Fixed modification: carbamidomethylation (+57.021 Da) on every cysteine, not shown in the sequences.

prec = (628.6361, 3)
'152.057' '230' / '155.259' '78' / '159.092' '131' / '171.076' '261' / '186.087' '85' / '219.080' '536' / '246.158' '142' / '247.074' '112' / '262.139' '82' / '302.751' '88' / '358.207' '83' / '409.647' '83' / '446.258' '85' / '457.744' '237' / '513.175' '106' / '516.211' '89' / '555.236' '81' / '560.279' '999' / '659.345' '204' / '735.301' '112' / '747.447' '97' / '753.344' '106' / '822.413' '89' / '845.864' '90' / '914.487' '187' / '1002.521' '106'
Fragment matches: y2+ (262.139); y4+ (446.258); y8+ (914.487); y8++ (457.744); b2+ (247.074); b5-H2O+ (516.211); a2+ (219.080)
Rank 1: DMVTSSYVSPELEALDK - 90%
Formula: C81H130N18O31S | Precursor error: -0.3 ppm | Share of listed intensity explained: 30% | Backbone bonds with an ion: 4 of 16 | Protein match: Saccharopine dehydrogenase (aass-1, U4PFH6) | Residues: 600-616

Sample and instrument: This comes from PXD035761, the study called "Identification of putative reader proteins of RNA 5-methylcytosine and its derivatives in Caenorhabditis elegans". The sample is from Caenorhabditis elegans. Conditions of this sample: material: whole worm lysate, RNA bait pulldown; time: gravid adult; medium: NGM plates with E. coli HB101. Digest: trypsin. Analysis was carried out on Q Exactive. The software merged each recognised isotope cluster into one peak at charge 1.